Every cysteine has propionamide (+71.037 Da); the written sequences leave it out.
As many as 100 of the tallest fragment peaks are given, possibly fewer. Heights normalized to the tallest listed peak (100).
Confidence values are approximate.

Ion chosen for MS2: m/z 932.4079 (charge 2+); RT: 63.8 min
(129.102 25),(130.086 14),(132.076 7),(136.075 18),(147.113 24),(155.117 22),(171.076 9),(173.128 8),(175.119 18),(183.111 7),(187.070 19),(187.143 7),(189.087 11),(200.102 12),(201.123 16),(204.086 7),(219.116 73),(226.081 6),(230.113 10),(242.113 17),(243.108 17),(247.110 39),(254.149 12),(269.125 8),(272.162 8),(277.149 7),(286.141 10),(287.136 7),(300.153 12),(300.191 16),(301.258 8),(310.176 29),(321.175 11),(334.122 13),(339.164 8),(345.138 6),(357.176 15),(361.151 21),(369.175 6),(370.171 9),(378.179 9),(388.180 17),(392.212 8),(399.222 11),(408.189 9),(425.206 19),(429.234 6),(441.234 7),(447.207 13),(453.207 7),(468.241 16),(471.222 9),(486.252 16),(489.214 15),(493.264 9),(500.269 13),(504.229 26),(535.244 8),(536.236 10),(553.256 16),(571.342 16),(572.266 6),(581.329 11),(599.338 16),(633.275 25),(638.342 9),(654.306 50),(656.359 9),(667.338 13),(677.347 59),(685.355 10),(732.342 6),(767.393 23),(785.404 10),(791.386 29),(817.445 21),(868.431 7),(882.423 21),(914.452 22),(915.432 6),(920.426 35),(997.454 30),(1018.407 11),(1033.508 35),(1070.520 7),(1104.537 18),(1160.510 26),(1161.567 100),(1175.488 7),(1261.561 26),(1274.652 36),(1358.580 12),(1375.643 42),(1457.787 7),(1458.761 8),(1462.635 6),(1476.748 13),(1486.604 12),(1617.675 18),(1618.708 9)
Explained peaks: 147.11 y1 +K; 310.18 y2 +Y; 425.21 y3 +D; 553.26 y4 +Q; 654.31 y5 +T; 767.39 y6 +I; 882.42 y7 +D; 997.45 y8 +D; 1160.51 y9 +Y; 1261.56 y10 +T; 1617.68 y13 +NQN; 247.11 b2 +M(+15.99)V; 361.15 b3 +N; 489.21 b4 +Q; 129.10 y1-H2O; 130.09 y1-NH3; 535.24 y4-H2O; 536.24 y4-NH3; 1358.58 y11-NH3; 1486.60 y12-NH3; 183.11 b2-CH4SO; 219.12 a2; 345.14 int. TQD; 136.08 Imm-Y
Putative peptide: M(+15.99)VNQNTYDDITQDYK
Chance of being right: 99%
Modified residues: oxidation on M1 | Precursor mass error: +1.1 ppm | Share of listed intensity explained: 33% | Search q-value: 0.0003 | Protein: Uncharacterized protein (PANT1444_LOCUS12278, A0A7S0ET90) | Protein positions: 238-252 | Order not shown by the fragments: M1-V2

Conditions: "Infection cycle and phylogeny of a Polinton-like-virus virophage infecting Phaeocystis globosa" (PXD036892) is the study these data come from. Experimental condition: method: Q Exactive HF. Protein cleavage by trypsin. The technique used to fragment the peptides was HCD.